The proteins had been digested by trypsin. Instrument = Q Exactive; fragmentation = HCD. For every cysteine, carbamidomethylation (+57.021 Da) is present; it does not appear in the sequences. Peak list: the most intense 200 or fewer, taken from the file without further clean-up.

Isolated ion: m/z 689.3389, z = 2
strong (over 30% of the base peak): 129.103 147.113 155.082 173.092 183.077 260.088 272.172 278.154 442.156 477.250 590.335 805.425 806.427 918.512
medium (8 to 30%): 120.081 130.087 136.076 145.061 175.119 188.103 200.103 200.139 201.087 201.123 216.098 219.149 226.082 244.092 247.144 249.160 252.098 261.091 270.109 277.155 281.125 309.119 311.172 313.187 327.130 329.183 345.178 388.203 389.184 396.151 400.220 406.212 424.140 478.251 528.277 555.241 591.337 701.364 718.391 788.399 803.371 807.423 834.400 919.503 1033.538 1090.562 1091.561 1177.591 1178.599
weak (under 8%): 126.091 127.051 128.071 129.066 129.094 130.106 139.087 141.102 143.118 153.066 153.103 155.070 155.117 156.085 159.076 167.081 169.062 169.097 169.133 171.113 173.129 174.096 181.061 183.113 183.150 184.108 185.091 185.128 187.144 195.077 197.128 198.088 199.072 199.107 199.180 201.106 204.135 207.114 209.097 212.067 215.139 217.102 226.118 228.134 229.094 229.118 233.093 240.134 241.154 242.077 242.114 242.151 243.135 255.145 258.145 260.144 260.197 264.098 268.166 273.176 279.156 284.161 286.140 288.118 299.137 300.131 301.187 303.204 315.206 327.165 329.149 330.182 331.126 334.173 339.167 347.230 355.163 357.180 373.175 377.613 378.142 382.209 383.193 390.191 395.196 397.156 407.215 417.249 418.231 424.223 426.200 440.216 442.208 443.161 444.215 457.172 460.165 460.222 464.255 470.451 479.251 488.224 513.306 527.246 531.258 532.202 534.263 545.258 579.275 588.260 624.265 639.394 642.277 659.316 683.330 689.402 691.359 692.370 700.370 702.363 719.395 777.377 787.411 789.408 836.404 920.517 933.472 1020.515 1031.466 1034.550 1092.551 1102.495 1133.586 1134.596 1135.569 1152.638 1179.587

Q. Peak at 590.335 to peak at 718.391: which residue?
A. The match is glutamine (Q): gap 128.056, residue mass 128.059.

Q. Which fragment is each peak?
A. 147.113 y1 +K, 278.154 y2 +M, 406.212 y3 +Q, 477.250 y4 +A, 590.335 y5 +I, 718.391 y6 +Q, 805.425 y7 +S, 918.512 y8 +I, 1033.538 y9 +D, 1090.562 y10 +G, 1177.591 y11 +S, 201.087 b2 +EA, 288.118 b3 +S, 460.165 b5 +GD, 129.103 y1-H2O, 130.087 y1-NH3, 260.144 y2-H2O, 388.203 y3-H2O, 389.184 y3-NH3, 460.222 y4-NH3, 701.364 y6-NH3, 787.411 y7-H2O, 788.399 y7-NH3, 183.077 b2-H2O, 270.109 b3-H2O, 327.130 b4-H2O, 442.156 b5-H2O, 555.241 b6-H2O, 642.277 b7-H2O, 173.092 a2, 127.051 internal-SG-H2O, 145.061 internal-SG, 159.076 internal-AS, 173.129 internal-IS-CO, 183.113 internal-IS-H2O, 185.128 internal-IA, 188.103 internal-SQ-CO, 198.088 internal-SQ-H2O, 200.103 internal-AQ, 201.123 internal-IS, 216.098 internal-SQ, 229.118 internal-DI, 242.077 internal-SGD-H2O, 242.151 internal-QI, 260.088 internal-SGD, 286.140 internal-GDI, 311.172 internal-ISQ-H2O, 313.187 internal-QIA, 329.183 internal-ISQ, 331.126 internal-ASGD, 373.175 internal-SGDI, 400.220 internal-SQIA, 130.106 y1-H2O iso1, 174.096 a2 iso1, 201.106 internal-AQ iso1, 217.102 internal-SQ iso1, 261.091 internal-SGD iso1, 279.156 y2 iso1, 330.182 internal-ISQ iso1, 390.191 y3-NH3 iso1, 407.215 y3 iso1, 443.161 b5-H2O iso1, 478.251 y4 iso1, 479.251 y4 iso2, 591.337 y5 iso1, 702.363 y6-NH3 iso1, 719.395 y6 iso1, 789.408 y7-NH3 iso1, 806.427 y7 iso1, 807.423 y7 iso2, 1091.561 y10 iso1, 1178.599 y11 iso1

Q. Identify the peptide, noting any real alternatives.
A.
- EASGDISQIAQMK | 99%

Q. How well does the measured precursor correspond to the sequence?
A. Expected m/z 689.3376; deviation +1.9 ppm.